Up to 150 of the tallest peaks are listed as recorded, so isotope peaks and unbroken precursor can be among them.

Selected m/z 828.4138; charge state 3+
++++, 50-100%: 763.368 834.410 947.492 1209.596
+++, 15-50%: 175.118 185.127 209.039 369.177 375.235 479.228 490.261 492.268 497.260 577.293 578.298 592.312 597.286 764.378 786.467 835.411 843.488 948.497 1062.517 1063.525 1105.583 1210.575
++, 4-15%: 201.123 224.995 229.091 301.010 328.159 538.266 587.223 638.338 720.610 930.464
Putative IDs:
1. IAMYLQQVNNVFDLAWSDTVR	0.99
Formula: C112H171N29O33S
Mass error: -4.8 ppm
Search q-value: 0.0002
Organism: Nitrospira moscoviensis
Measured neutral mass: 2482.220 Da
Stretches of unproven order: I1-A2, M3-Y4, Q6-V8, N9-V11, D13-L14, T19-V20
Assigned peaks: 175.118 -> y1, 185.127 -> b2, 201.123 -> int TV, 229.091 -> int NN, 328.159 -> int VNN, 375.235 -> y3, 479.228 -> b4, 490.261 -> y4, 577.293 -> y5, 578.298 -> y5 iso1, 592.312 -> b5, 763.368 -> y6, 764.378 -> y6 iso1, 834.410 -> y7, 835.411 -> y7 iso1, 930.464 -> b8-17, 947.492 -> b8, 948.497 -> b8 iso1, 1062.517 -> y9, 1063.525 -> y9 iso1, 1209.596 -> y10

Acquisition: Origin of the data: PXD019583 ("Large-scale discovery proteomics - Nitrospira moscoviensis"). Biological source: Nitrospira moscoviensis. Sample conditions: run type: fraction series; strain: M-1; genome: NZ_CP011801.1; material: cells; medium: NOB mineral salts medium with nitrite; setting: membrane bioreactor, steady state; extract: soluble protein fraction, high pH reversed-phase fractionated; fraction: high pH fraction 2. Protease used: trypsin. Acquisition instrument: Q Exactive.